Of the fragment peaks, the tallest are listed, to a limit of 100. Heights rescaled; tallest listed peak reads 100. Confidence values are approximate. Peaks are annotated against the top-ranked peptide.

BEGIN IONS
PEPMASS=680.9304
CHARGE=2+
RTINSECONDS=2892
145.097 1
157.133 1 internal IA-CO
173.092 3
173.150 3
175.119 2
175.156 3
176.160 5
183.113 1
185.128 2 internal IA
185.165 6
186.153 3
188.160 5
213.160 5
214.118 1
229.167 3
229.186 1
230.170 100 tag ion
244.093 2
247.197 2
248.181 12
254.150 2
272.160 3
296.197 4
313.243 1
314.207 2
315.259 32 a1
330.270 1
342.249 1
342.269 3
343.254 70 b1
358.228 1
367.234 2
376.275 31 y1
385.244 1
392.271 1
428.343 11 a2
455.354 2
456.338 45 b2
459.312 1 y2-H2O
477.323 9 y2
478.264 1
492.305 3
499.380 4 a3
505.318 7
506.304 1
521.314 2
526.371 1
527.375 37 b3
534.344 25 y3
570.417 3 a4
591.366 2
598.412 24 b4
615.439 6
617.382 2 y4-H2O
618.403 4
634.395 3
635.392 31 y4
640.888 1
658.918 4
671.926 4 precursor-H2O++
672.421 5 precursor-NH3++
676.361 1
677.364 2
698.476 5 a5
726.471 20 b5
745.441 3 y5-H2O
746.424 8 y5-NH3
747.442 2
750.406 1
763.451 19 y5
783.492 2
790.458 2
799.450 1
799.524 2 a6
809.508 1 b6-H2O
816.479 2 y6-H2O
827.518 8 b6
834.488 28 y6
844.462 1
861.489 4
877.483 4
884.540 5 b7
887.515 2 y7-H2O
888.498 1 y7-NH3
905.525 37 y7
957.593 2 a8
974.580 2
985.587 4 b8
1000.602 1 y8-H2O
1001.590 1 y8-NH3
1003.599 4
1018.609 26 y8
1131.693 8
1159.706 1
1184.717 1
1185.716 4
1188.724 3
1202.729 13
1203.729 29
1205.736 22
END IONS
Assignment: [TMT6plex]-LIAAQTGTK[TMT6plex]
Probability correct: 99%
Modifications: a TMT 6/10/11-plex tag on the N-terminus and a TMT 6/10/11-plex tag on K9
Calculated mass: 1359.8491 Da
Error: -2.1 ppm
Matched intensity: 73%
Bond coverage: 8 of 8
Organism: Drosophila melanogaster
Neutral mass: 1359.846 Da
Stretches of unproven order: none

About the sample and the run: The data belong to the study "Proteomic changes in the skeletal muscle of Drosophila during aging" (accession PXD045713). organism=Drosophila melanogaster. Recorded for this sample: run type: fraction series; strain: w1118; material: thorax (skeletal muscle), male; mixed conditions: age 1 week and 8 weeks; fraction: 9. Cleavage enzyme: trypsin. Measured on Orbitrap Fusion (HCD).